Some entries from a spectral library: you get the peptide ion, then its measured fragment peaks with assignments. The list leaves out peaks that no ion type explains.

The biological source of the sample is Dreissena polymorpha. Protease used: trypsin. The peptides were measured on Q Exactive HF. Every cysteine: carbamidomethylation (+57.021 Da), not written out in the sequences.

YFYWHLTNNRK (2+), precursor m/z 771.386
110.07 47 imm(H)
120.08 23 imm(F)
129.10 10 y1-H2O
136.08 67 imm(Y)
147.11 4 y1
159.09 26 imm(W)
223.15 3 int. HL-CO
251.15 9 int. HL
283.14 84 a2
311.14 100 b2
322.15 11 int. YW-CO
324.15 12 int. WH
350.15 8 int. YW
432.74 7 y7-H2O++
433.24 7 y7-NH3++
441.75 33 y7++
474.20 26 b3
487.21 12 int. YWH
526.27 8 y8-NH3++
531.30 10 y4
534.79 20 y8++
615.32 9 y5-NH3
616.32 20 y9++
632.35 54 y5
660.28 7 b4
689.85 7 y10++
698.34 3 b10++
727.42 3 y6-H2O
728.40 11 y6-NH3
745.43 74 y6
762.88 7 p-NH3++
769.34 9 a5
797.34 8 b5
865.47 15 y7-NH3
882.49 98 y7
910.42 7 b6
1051.54 3 y8-NH3
1068.57 38 y8
1214.60 3 y9-NH3
1231.64 23 y9
Assignment confidence: very high, 99%

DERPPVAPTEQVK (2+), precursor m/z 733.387
101.07 17 imm(Q)
102.06 11 imm(E)
129.10 100 y1-H2O
130.09 52 y1-NH3
147.11 77 y1
246.18 38 y2
357.22 14 y3-NH3
401.18 73 b3
456.21 17 int. PTEQ
537.76 10 b10-H2O++
675.87 74 y12++
694.35 51 b6
701.38 37 y6
737.39 11 a7
765.39 81 b7
772.42 15 y7
963.49 15 b9
1065.59 71 y10
1092.53 49 b10
1220.60 64 b11
1319.67 20 b12
Assignment confidence: very high, 99%

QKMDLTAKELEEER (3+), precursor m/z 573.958
158.09 21 y1-NH3
175.12 100 y1
239.15 30 b2-H2O
240.13 38 b2-NH3
304.16 45 y2
433.20 10 y3
466.74 22 y7++
485.22 10 b4-H2O
552.78 12 y9++
562.25 29 y4
568.29 10 p-NH3+++
609.32 19 y10++
666.84 20 y11++
732.36 28 y12++
771.38 10 b7-NH3
786.36 12 y6-H2O
804.38 77 y6
932.46 30 y7
1003.50 32 y8
1104.56 9 y9
Assignment confidence: very high, 99%